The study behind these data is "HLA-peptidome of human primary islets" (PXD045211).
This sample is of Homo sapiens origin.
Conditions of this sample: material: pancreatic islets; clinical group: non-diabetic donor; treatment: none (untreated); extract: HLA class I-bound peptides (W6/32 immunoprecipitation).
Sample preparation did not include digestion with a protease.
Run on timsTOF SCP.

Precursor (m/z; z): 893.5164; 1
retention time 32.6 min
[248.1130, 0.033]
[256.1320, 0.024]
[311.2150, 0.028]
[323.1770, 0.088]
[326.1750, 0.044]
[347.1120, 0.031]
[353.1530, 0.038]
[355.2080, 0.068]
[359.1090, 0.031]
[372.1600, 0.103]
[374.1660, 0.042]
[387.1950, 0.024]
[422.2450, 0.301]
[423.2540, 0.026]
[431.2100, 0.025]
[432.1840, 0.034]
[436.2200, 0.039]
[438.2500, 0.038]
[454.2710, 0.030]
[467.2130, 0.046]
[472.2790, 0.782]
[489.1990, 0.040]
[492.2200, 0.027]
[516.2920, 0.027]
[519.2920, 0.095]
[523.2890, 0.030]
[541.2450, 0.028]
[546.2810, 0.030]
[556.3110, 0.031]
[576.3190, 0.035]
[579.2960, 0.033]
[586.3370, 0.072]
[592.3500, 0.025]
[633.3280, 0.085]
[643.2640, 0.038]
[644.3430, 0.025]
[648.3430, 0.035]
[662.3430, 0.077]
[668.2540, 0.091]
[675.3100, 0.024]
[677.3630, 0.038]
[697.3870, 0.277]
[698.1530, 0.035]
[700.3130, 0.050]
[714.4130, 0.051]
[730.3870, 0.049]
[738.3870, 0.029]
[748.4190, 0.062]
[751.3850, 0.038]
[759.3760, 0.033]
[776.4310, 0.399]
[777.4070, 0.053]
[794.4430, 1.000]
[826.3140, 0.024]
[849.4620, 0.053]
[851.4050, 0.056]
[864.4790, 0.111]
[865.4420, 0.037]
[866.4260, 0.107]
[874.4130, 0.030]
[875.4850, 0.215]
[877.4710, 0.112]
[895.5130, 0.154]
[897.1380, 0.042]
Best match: VPPQPGTVV
Conf.: almost certain
Mods: none; Formula: C41H68N10O12; Calculated mass: 892.5018 Da; Source protein: Epithelial splicing regulatory protein 1 (ESRP1, Q6NXG1); Position in protein: 627-635; Species: Homo sapiens; Stretches of unproven order: P3-Q4
Labelled peaks:
mz,ion
472.2790,y5
697.3870,y7
794.4430,y8
422.2450,b4
519.2920,b5
576.3190,b6
677.3630,b7
776.4310,b8
454.2710,y5-H2O
777.4070,y8-NH3
875.4850,precursor-H2O
256.1320,internal PGT
323.1770,internal PPQ
423.2540,b4 13C